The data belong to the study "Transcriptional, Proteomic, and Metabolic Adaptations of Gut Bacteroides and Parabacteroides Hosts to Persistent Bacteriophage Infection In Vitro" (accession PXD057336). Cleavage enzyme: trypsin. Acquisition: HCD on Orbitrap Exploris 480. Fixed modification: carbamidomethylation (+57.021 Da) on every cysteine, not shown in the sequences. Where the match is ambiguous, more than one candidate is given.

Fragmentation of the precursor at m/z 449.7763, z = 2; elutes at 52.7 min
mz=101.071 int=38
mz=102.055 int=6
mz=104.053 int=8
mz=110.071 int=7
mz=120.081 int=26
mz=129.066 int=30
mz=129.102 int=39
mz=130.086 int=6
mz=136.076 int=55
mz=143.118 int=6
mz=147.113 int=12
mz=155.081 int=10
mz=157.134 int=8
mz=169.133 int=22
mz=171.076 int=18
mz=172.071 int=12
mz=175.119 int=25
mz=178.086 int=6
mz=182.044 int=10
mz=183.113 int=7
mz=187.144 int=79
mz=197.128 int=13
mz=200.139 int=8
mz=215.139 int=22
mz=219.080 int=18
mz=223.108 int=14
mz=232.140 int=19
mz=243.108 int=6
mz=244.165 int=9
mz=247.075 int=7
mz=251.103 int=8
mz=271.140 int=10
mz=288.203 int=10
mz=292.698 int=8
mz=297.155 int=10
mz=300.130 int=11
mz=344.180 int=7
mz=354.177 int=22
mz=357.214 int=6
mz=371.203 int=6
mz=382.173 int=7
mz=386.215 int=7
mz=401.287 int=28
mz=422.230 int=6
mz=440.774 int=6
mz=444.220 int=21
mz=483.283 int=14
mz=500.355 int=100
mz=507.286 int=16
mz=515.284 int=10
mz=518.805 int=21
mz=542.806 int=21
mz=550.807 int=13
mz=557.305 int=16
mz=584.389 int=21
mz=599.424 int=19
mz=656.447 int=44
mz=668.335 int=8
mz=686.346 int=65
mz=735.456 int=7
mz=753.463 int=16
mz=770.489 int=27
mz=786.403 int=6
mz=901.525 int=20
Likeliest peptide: GANGVVLIR [99%]
Mods: none
Calculated monoisotopic mass: 897.5396 Da
Precursor error: -1.7 ppm
Backbone bonds with an ion: 7 of 8
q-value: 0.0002
Observed mass: 897.538 Da
Residues whose order the peaks leave open: G1-A2
Fragment ions: {"y1": 175.12, "y2": 288.20, "y3": 401.29, "y4": 500.36, "y5": 599.42, "y6": 656.45, "y7": 770.49, "b2": 129.07, "b3": 243.11, "b4": 300.13, "y7-NH3": 753.46, "b5-NH3": 382.17, "a2": 101.07, "precursor-H2O++": 440.77, "internal-NGV": 271.14}
Probable second peptide in the scan: TIELPDGR (2+), giving b2 215.14, y2 232.14, b3 344.18, y4 444.22, y5 557.31, y6 686.35